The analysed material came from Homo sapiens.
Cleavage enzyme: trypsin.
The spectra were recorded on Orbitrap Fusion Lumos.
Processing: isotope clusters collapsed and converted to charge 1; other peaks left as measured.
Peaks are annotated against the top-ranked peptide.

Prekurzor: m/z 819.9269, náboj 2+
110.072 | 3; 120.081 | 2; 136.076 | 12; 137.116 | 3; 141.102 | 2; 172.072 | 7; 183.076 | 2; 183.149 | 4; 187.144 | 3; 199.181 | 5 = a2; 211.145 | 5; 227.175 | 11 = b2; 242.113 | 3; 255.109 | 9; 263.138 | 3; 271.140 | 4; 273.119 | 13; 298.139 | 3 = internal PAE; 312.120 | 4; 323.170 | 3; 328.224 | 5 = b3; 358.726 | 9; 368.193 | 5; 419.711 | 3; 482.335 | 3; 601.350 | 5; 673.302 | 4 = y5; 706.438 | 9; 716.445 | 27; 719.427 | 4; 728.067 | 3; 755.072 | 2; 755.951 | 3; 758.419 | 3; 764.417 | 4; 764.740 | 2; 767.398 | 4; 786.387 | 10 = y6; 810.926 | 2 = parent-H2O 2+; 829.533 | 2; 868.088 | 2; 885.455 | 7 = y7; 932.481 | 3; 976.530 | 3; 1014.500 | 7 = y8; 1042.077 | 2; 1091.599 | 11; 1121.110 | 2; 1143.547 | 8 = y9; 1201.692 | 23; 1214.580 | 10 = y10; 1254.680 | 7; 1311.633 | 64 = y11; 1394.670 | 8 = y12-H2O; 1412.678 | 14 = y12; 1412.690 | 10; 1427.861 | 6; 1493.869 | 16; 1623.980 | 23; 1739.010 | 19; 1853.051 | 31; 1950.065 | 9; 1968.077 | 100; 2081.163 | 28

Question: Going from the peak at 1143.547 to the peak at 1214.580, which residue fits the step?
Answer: The separation is 71.033, consistent with alanine (A) at residue mass 71.037.

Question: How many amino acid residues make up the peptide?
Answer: Residue count: 14.

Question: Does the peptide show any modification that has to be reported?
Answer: Reportable modification: yes; a heavy SILAC label on R14.

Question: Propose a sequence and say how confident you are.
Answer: LLTPAEEVLTEEER[+10.0083]
Assignment confidence: almost certain

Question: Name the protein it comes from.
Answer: Transport and Golgi organization protein 6 homolog (TANGO6, Q9C0B7), residues 239 to 252.

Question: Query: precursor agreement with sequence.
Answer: Theoretical m/z = 819.9267, thus error = +0.3 ppm.

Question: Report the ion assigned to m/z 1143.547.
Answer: At m/z 1143.547: y9, corresponding to the last 9 residues (EEVLTEEER), charge 1+.

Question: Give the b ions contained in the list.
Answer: b2 and b3.